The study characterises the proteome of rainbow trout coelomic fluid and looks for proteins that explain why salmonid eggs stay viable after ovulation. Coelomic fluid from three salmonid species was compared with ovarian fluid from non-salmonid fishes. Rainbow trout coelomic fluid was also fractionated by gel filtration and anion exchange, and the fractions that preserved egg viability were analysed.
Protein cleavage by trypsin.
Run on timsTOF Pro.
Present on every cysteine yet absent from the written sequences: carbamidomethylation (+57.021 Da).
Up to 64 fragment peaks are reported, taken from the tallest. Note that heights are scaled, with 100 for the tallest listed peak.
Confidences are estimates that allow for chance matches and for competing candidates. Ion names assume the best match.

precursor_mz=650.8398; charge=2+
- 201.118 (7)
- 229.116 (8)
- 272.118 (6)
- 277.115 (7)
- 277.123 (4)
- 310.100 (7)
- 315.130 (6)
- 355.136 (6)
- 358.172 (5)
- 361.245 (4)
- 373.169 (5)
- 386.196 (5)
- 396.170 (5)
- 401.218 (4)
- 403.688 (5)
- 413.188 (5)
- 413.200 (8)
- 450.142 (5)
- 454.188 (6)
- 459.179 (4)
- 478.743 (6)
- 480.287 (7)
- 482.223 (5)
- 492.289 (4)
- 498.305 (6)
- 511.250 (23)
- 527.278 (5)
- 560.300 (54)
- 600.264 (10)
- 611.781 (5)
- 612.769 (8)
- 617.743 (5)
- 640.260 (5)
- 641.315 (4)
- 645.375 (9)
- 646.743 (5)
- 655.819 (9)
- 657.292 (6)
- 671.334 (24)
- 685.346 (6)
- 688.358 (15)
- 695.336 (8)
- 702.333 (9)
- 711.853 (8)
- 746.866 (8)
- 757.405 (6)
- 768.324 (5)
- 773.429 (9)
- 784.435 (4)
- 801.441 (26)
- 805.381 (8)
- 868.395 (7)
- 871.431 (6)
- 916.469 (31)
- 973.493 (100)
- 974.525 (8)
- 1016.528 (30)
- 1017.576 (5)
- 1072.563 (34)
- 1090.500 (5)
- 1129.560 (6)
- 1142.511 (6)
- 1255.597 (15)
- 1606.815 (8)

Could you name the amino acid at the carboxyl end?
K, that is, lysine.

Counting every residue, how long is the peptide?
Residues: 13.

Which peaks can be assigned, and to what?
560.300 y6, 688.358 y7 +Q, 801.441 y8 +L, 916.469 y9 +D, 973.493 y10 +G, 1072.563 y11 +V, 229.116 b2 +DL, 671.334 y7-NH3, 482.223 b5-H2O, 315.130 internal QGE

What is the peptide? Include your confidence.
DLVGDLQGELGGK
How sure: 0.99

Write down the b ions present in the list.
b2.

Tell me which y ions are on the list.
y6, y7, y8, y9, y10 and y11.

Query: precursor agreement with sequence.
Calculated m/z 650.8408 implies an error of -1.5 ppm.